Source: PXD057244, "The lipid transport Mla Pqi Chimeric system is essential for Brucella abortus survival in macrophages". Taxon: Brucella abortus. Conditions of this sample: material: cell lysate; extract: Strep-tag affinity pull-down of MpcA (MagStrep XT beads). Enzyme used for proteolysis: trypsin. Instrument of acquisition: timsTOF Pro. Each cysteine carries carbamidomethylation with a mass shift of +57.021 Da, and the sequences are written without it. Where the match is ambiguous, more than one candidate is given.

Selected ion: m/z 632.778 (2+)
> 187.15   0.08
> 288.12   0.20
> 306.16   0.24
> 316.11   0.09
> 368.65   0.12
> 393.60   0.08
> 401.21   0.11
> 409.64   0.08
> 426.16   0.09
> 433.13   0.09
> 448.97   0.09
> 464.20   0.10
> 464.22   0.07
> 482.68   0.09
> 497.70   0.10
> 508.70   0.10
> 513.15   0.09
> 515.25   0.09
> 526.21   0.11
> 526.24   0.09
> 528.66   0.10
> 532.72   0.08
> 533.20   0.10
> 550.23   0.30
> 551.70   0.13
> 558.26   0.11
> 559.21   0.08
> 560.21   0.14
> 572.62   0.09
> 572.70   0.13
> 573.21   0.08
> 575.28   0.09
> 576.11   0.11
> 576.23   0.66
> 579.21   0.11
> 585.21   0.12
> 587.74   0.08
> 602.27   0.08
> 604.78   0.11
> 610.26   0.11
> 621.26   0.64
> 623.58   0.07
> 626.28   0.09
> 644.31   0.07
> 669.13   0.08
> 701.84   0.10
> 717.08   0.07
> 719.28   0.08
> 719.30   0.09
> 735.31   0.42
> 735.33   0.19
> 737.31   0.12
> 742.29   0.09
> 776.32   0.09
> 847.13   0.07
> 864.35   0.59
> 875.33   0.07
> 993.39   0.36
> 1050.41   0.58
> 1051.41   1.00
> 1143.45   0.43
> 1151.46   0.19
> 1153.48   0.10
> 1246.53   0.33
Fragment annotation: 306.16 (y2 +MR), 550.23 (y4 +DE), 621.26 (y5 +A), 735.31 (y6 +N), 864.35 (y7 +E), 993.39 (y8 +E), 1050.41 (y9 +G), 1151.46 (y10 +T), 576.23 (y10^2), 533.20 (y4-NH3), 626.28 (b6-H2O), 316.11 (int GEE)
Interpretation: LTGEENADEMR, probability 0.99
Modified residues: none
Molecular formula: C49H81N15O22S
Share of listed intensity explained: 39%
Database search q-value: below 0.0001
Protein: Chorismate synthase (aroC, Q57ET8)
Stretches of unproven order: D8-E9, M10-R11